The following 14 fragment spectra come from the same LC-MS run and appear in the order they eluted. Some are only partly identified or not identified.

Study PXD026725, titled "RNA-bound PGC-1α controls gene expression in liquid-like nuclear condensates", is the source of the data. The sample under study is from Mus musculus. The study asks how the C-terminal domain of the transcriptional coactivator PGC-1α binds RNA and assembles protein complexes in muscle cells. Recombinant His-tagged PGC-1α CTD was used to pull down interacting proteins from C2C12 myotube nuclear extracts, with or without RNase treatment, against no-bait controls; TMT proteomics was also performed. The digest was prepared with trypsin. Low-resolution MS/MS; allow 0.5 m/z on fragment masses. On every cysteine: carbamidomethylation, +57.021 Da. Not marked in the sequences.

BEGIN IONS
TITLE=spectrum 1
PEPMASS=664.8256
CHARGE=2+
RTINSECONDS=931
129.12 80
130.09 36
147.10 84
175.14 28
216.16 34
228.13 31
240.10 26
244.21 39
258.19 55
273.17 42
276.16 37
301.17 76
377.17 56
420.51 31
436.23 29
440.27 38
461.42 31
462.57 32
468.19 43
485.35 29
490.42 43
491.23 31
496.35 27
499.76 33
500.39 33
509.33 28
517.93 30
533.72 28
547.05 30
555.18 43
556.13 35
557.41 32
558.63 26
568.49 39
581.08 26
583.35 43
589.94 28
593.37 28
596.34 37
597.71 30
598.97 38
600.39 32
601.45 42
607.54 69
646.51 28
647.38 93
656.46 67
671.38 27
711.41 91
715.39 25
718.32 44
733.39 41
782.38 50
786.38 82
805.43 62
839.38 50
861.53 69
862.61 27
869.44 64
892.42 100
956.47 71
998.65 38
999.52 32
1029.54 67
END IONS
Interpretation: N(+0.98)SQHKQDLTEK, probability 95%
Modified residues: deamidation on N1; Calculated monoisotopic mass: 1327.6368 Da; Precursor error: -0.1 ppm; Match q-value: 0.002; Observed mass: 1327.637 Da; Stretches of unproven order: S2-Q3, Q6-D7
Fragment assignments: 129.12 [y1-H2O] | 147.10 [y1] | 175.14 [a2] | 276.16 [y2] | 377.17 [y3] | 468.19 [b4] | 490.42 [y4] | 499.76 [y8++] | 596.34 [b5] | 607.54 [y10++] | 715.39 [y6-H2O] | 733.39 [y6] | 839.38 [b7] | 861.53 [y7] | 862.61 [y7 isotope] | 998.65 [y8]

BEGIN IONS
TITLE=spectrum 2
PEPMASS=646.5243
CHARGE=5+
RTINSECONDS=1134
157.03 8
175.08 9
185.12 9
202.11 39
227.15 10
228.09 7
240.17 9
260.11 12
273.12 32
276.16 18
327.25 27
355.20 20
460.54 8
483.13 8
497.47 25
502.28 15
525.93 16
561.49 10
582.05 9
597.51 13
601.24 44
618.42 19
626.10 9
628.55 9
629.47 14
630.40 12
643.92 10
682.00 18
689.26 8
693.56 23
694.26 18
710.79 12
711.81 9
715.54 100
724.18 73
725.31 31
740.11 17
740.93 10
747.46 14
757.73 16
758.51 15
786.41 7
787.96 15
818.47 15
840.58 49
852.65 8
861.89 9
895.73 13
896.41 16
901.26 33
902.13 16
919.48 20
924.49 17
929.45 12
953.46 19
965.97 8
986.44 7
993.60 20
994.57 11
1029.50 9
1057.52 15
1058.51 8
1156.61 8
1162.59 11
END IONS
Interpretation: SNAVSPTRN(+0.98)EENGAPEKPVEKPHEKPETR, probability 50%; SNAVSPTRNEEN(+0.98)GAPEKPVEKPHEKPETR, probability 40%
Observed mass: 3227.585 Da
Fragment assignments, assuming the first: 175.08 [y1] | 202.11 [b2] | 273.12 [b3] | 276.16 [y2] | 355.20 [b4-NH3] | 497.47 [y8++] | 502.28 [y4] | 561.49 [y9++] | 601.24 [y15+++] | 630.40 [y5] | 682.00 [y18+++] | 724.18 [y12++] | 787.96 [y13++] | 852.65 [y14++] | 896.41 [y7] | 901.26 [y15++] | 953.46 [y25+++] | 986.44 [y26+++] | 993.60 [y8] | 994.57 [y8 isotope] | 1029.50 [a10] | 1057.52 [b10] | 1058.51 [b10 isotope]

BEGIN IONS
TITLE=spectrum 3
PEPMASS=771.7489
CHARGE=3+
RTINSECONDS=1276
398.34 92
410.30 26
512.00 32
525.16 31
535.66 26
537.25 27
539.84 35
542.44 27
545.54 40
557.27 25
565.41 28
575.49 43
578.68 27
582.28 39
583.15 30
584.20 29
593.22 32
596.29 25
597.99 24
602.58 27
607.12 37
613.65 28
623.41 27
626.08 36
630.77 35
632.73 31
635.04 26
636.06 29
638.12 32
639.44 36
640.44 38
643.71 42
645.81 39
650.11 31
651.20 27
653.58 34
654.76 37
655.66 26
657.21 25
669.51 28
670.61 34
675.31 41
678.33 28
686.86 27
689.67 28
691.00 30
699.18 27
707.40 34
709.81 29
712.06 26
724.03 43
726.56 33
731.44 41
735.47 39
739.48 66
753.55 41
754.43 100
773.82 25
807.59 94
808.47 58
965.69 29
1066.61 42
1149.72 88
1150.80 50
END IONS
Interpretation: VAEKRTS(+79.97)PSKPSSAPALKPGPK, probability 70%
Observed mass: 2312.225 Da
Fragment assignments: 398.34 [y4] | 410.30 [b4-H2O] | 535.66 [b15+++] | 575.49 [y12++] | 626.08 [b12-H3PO4++] | 639.44 [y6 or y13++] | 669.51 [b13-H3PO4++] | 675.31 [b12++] | 731.44 [y15++] | 739.48 [precursor-H3PO4+++] | 807.59 [y8] | 808.47 [y8 isotope] | 965.69 [y10] | 1066.61 [b10-H3PO4] | 1149.72 [y12] | 1150.80 [y12 isotope]

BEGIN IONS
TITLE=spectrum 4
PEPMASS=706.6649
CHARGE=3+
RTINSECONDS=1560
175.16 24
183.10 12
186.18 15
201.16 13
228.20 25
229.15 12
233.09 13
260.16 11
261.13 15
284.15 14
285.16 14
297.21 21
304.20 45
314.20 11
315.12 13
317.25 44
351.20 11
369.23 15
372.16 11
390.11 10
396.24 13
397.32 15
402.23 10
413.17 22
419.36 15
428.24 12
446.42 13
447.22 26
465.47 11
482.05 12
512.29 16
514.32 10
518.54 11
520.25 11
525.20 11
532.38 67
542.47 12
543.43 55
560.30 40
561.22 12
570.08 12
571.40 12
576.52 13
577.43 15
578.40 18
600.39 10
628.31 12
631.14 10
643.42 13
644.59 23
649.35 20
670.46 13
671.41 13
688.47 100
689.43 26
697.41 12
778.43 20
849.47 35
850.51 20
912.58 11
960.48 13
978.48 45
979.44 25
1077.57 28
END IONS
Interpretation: VQGQVSQQGQVEAEETDER as its M+1 isotope, probability 99%
Modified residues: none; Calculated monoisotopic mass: 2115.9669 Da; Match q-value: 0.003; Observed mass: 2116.973 Da (M+1 peak); Stretches of unproven order: V1-Q2, Q4-G9
Fragment assignments: 175.16 [y1] | 228.20 [b2] | 285.16 [b3] | 304.20 [y2] | 396.24 [b4-NH3] | 402.23 [y3-NH3] | 419.36 [y3] | 520.25 [y4] | 571.40 [a6] | 649.35 [y5] | 670.46 [b13++] | 778.43 [y6] | 849.47 [y7] | 850.51 [y7 isotope] | 912.58 [b9] | 960.48 [y8-H2O] | 978.48 [y8] | 979.44 [y8 isotope] | 1077.57 [y9]

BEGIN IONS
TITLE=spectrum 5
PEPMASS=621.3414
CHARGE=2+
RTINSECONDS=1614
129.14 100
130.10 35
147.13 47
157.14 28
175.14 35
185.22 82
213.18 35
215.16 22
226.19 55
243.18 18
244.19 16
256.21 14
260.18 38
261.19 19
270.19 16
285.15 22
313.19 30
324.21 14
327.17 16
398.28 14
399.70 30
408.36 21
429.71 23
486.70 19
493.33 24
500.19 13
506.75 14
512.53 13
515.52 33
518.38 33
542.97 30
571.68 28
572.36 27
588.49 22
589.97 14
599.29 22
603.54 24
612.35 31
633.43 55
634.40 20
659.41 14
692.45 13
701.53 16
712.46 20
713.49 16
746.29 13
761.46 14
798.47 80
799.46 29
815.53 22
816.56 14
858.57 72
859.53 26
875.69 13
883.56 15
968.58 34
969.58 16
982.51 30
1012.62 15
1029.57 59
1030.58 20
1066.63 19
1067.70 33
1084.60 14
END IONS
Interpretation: VLGNPKN(+0.98)EELK, probability 98%
Modified residues: deamidation on N7; Calculated monoisotopic mass: 1240.6663 Da; Precursor error: +1.6 ppm; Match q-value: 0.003; Observed mass: 1240.668 Da; Stretches of unproven order: V1-L2
Fragment assignments: 129.14 [y1-H2O] | 147.13 [y1] | 185.22 [a2] | 213.18 [b2] | 243.18 [y2-NH3] | 260.18 [y2] | 270.19 [b3] | 515.52 [y9++] | 518.38 [y4] | 612.35 [precursor-H2O++] | 633.43 [y5] | 634.40 [y5 isotope] | 761.46 [y6] | 858.57 [y7] | 859.53 [y7 isotope] | 982.51 [b9] | 1029.57 [y9] | 1030.58 [y9 isotope]

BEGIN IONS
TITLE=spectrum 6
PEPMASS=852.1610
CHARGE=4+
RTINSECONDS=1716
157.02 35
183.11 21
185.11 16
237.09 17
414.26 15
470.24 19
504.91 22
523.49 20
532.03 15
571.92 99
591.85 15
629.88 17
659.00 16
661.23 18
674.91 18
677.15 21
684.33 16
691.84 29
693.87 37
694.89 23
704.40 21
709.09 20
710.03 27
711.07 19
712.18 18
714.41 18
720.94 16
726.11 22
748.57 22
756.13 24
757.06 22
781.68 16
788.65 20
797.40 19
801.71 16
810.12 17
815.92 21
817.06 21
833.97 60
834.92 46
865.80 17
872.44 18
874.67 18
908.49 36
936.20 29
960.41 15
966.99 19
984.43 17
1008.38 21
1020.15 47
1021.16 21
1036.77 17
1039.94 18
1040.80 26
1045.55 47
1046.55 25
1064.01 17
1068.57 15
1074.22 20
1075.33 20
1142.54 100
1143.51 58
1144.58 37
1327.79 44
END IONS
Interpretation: ALPTSKAEGSLHSSPAGPSSSKGQPPAEEEEGER as its M+1 isotope, probability 90%
Modified residues: none; Calculated monoisotopic mass: 3403.6128 Da; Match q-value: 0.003; Observed mass: 3404.615 Da (M+1 peak); Stretches of unproven order: A1-L2, P3-T4, K6-S14, P15-A16, G17-K22, G23-Q24, P26-E28, E29-R34
Fragment assignments: 157.02 [a2 or y1-H2O] | 185.11 [b2] | 470.24 [b5] | 523.49 [y9++] | 571.92 [y10++] | 684.33 [b14++] | 748.57 [y6] | 936.20 [y18++] | 1008.38 [y30+++] | 1020.15 [y20++] | 1039.94 [b22++] | 1045.55 [y9] | 1046.55 [y9 isotope] | 1142.54 [y10] | 1143.51 [y10 isotope] | 1327.79 [y12]

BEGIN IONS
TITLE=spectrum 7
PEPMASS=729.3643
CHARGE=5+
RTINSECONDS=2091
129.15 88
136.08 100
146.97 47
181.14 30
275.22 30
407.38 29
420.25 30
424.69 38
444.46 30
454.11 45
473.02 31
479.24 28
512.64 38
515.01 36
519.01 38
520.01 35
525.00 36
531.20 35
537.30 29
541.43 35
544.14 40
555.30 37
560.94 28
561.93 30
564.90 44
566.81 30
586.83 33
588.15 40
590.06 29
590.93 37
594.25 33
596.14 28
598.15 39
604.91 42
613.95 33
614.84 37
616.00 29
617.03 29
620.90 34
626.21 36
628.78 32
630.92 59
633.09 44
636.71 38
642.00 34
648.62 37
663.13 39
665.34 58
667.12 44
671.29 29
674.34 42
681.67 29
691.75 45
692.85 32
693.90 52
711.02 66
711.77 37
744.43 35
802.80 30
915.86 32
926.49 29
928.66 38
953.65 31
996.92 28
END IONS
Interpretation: SGASLGSVSQLAAKSGSQ(+0.98)SSTSQLPSKSTSQASESSVK, probability 30%; SGASLGSVSQ(+0.98)LAAKSGSQSSTSQLPSKSTSQASESSVK, probability 25%; SGASLGSVSQLAAKSGSQSSTSQ(+0.98)LPSKSTSQASESSVK, probability 10%
Observed mass: 3641.785 Da
Fragment assignments, assuming the first: 129.15 [y1-H2O] | 146.97 [y1] | 275.22 [y5++ or a4] | 420.25 [y4] | 926.49 [y18++]

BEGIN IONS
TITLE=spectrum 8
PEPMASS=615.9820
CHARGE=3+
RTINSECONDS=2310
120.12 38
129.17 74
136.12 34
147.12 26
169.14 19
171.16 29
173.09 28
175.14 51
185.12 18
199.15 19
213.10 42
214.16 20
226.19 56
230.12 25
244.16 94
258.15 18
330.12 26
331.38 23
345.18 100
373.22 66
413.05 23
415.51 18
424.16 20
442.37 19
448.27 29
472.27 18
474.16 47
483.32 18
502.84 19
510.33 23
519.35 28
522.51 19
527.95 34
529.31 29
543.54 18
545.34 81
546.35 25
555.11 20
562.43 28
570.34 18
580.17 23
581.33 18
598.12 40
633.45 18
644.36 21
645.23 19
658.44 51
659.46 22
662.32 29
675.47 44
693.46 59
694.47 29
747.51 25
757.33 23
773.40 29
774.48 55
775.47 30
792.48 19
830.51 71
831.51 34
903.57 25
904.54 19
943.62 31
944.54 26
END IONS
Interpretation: KDESN(+0.98)SIQLGDLAGNKR, probability 80%
Observed mass: 1844.924 Da
Fragment assignments: 175.14 [y1] | 226.19 [b2-H2O] | 244.16 [b2] | 345.18 [a3] | 373.22 [b3] | 472.27 [y9++] | 545.34 [y5] | 546.35 [y5 isotope] | 644.36 [b6-H2O] | 658.44 [y6] | 659.46 [y6 isotope] | 662.32 [b6] | 757.33 [b7-H2O] | 773.40 [y7] | 830.51 [y8] | 831.51 [y8 isotope] | 903.57 [b8] | 943.62 [y9]

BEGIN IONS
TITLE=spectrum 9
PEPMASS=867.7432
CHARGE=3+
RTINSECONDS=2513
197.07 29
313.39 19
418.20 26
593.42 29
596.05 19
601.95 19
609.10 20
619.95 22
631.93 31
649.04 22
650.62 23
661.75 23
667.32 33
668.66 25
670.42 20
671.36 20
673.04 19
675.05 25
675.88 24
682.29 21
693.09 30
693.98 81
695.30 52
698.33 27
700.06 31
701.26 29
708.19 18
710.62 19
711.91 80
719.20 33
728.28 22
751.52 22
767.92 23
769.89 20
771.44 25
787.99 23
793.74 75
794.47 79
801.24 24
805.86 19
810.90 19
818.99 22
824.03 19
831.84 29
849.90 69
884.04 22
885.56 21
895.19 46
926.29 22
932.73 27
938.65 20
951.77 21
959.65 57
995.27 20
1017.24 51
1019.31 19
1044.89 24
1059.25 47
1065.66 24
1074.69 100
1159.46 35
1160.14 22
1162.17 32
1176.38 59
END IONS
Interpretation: LGLGLDDESN(+0.98)NQQAAATQSPGDSRR, probability 30%; LGLGLDDESNNQQAAATQ(+0.98)SPGDSRR, probability 30%; LGLGLDDESNN(+0.98)QQAAATQSPGDSRR, probability 15%
Observed mass: 2600.208 Da
Fragment assignments, assuming the first: 418.20 [y3] | 609.10 [y12++] | 670.42 [y6-NH3] | 673.04 [y13++] | 793.74 [y15++] | 895.19 [y17++] | 959.65 [y18++] | 1017.24 [y19++] | 1074.69 [y20++ or y10] | 1159.46 [y22++]

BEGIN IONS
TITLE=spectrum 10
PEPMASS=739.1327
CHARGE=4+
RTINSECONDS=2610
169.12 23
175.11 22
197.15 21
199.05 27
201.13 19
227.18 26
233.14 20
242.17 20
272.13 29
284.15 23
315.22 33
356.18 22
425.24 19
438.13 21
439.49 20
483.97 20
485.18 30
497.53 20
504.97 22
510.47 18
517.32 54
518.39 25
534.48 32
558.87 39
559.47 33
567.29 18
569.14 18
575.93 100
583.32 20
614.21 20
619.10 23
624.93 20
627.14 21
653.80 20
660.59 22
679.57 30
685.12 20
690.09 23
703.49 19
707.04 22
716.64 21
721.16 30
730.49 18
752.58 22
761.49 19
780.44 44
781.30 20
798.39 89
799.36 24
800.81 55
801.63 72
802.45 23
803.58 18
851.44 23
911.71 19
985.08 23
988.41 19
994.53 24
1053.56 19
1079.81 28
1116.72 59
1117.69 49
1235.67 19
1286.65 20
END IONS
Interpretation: RSDSAPPSPVSATVPEEEPPAPRSPVPAK as its M+1 isotope, probability 90%
Modified residues: none; Calculated monoisotopic mass: 2951.4989 Da; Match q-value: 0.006; Observed mass: 2952.502 Da (M+1 peak); Stretches of unproven order: R1-A5, P9-V10, A12-V14, P20-A21, P22-V26, P27-K29
Fragment assignments: 201.13 [y2-NH3] | 227.18 [b2-NH3] | 315.22 [y3] | 356.18 [b7++] | 510.47 [y10++] | 517.32 [b5] | 518.39 [b5 isotope] | 534.48 [y15+++] | 558.87 [y11++] | 624.93 [y18+++] | 716.64 [b15-H2O++] | 752.58 [y14++] | 780.44 [b8-H2O or y23+++] | 798.39 [b8] | 799.36 [b8 isotope] | 800.81 [y15++] | 851.44 [y8] | 994.53 [b10] | 1053.56 [a11] | 1116.72 [y11] | 1117.69 [y11 isotope] | 1235.67 [b13-H2O]

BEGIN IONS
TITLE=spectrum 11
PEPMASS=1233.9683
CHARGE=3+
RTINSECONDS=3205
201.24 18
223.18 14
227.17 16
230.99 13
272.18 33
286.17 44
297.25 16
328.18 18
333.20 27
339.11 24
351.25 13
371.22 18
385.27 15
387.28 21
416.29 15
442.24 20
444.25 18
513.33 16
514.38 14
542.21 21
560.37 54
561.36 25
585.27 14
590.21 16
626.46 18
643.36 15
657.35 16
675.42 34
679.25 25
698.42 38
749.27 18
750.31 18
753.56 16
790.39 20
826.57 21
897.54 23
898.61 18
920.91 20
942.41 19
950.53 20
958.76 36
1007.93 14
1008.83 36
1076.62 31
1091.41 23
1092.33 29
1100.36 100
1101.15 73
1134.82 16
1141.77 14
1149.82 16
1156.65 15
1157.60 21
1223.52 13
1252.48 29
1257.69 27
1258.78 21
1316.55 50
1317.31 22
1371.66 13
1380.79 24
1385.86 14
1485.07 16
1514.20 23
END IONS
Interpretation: VADLSSTGPIQGAGFVPSVGTEENKTCVAKGQAAVPR as its M+1 isotope, probability 95%
Modified residues: only the fixed ones; Calculated monoisotopic mass: 3697.8734 Da; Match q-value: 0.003; Observed mass: 3698.883 Da (M+1 peak); Stretches of unproven order: V1-D3, L4-G8, P9-G14, P17-S18, T21-N24, C27-V28, G31-Q32, P36-R37
Fragment assignments: 272.18 [y2] | 286.17 [b3] | 371.22 [y3] | 442.24 [y4] | 513.33 [y5] | 698.42 [y7] | 826.57 [y8] | 897.54 [y9] | 920.91 [b20++] | 958.76 [y18++] | 1007.93 [y19++] | 1100.36 [y21++] | 1149.82 [y22++] | 1156.65 [y11] | 1157.60 [b24++] | 1223.52 [y23++] | 1257.69 [y12] | 1258.78 [y12 isotope] | 1385.86 [y13] | 1485.07 [y29++]

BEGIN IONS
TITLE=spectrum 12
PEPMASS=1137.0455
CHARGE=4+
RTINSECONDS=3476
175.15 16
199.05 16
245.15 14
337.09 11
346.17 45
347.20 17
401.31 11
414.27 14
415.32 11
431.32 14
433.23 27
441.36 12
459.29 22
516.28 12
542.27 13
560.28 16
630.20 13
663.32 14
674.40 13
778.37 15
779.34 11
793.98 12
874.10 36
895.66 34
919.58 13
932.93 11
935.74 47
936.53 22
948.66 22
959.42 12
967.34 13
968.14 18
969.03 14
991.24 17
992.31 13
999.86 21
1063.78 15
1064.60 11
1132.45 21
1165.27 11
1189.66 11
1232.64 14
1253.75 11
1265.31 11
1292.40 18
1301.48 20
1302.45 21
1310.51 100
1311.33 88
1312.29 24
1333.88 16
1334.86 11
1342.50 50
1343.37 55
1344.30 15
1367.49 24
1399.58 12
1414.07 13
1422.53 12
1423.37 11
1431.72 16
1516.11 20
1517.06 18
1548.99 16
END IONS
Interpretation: TPFITNPGYDTEN(+0.98)GIQLPGTTHQQPSVGQQM(+15.99)IFEEHGFRR, probability 45%; TPFITNPGYDTENGIQLPGTTHQQPSVGQ(+0.98)QM(+15.99)IFEEHGFRR, probability 10%; TPFITNPGYDTENGIQLPGTTHQQPSVGQQ(+0.98)M(+15.99)IFEEHGFRR, probability 10%; TPFITNPGYDTENGIQLPGTTHQ(+0.98)QPSVGQQM(+15.99)IFEEHGFRR, probability 5%
Observed mass: 4544.153 Da
Fragment assignments, assuming the first: 175.15 [y1] | 199.05 [b2] | 346.17 [b3] | 401.31 [y6++] | 431.32 [a4] | 459.29 [b4] | 542.27 [b5-H2O] | 560.28 [b5] | 674.40 [b6] | 932.93 [y24+++] | 1189.66 [b11-H2O] | 1265.31 [y21++] | 1342.50 [y23++]

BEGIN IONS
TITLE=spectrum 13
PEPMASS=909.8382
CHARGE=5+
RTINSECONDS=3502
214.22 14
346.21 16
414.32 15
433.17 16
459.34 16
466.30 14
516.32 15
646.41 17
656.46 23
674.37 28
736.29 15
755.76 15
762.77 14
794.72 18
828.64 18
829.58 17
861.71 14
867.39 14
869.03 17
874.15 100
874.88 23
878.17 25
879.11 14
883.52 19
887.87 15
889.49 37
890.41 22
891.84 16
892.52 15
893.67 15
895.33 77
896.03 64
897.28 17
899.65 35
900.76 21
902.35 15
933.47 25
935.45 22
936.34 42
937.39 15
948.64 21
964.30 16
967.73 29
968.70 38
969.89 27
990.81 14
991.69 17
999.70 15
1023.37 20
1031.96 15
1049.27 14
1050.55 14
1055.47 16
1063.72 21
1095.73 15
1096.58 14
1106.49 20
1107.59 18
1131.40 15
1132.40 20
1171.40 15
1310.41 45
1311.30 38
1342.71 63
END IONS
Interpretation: TPFITNPGYDTENGIQLPGTTHQQ(+0.98)PSVGQQM(+15.99)IFEEHGFRR, probability 15%; TPFITNPGYDTENGIQLPGTTHQQPSVGQQ(+0.98)M(+15.99)IFEEHGFRR, probability 15%; TPFITNPGYDTENGIQLPGTTHQQPSVGQ(+0.98)QM(+15.99)IFEEHGFRR, probability 15%; TPFITNPGYDTEN(+0.98)GIQLPGTTHQQPSVGQQM(+15.99)IFEEHGFRR, probability 10%
Observed mass: 4544.155 Da
Fragment assignments, assuming the first: 346.21 [b3] | 459.34 [b4] | 674.37 [b6] | 895.33 [y23+++] | 967.73 [y16++] | 1031.96 [y17++] | 1106.49 [b10] | 1342.71 [y23++]

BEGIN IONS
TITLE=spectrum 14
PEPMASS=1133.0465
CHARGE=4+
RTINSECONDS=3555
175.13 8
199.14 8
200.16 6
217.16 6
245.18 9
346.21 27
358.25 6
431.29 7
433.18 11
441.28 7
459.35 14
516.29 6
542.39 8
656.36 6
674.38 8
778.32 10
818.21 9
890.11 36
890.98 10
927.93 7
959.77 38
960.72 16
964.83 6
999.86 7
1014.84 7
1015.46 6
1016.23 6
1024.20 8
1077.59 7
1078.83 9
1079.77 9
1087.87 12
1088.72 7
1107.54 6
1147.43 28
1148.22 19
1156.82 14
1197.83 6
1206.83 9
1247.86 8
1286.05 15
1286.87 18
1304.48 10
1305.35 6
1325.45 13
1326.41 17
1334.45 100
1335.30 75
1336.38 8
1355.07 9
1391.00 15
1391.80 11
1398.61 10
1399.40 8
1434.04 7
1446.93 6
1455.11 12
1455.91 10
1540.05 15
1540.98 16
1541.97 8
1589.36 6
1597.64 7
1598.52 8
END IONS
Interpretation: TPFITNPGYDTENGIQLPGTTHQQPSVGQ(+0.98)QMIFEEHGFRR, probability 30%; TPFITNPGYDTENGIQLPGTTHQQPSVGQQ(+0.98)MIFEEHGFRR, probability 25%; TPFITNPGYDTENGIQLPGTTHQQ(+0.98)PSVGQQMIFEEHGFRR, probability 20%; TPFITNPGYDTENGIQLPGTTHQ(+0.98)QPSVGQQMIFEEHGFRR, probability 10%
Observed mass: 4528.157 Da
Fragment assignments, assuming the first: 175.13 [y1] | 199.14 [b2] | 346.21 [b3] | 431.29 [a4] | 441.28 [b4-H2O] | 459.35 [b4] | 542.39 [b5-H2O] | 656.36 [b6-H2O] | 674.38 [b6] | 890.11 [y23+++] | 927.93 [y24+++] | 959.77 [y16++] | 1024.20 [y17++] | 1077.59 [y8] | 1087.87 [y18++] | 1156.82 [y19++] | 1206.83 [y20++] | 1286.05 [y22++ or y34+++] | 1304.48 [y10-NH3] | 1305.35 [y10-NH3 isotope] | 1334.45 [y23++] | 1355.07 [b25++] | 1391.00 [y24++] | 1398.61 [b26++] | 1455.11 [y25++] | 1540.98 [b29++] | 1597.64 [y28++]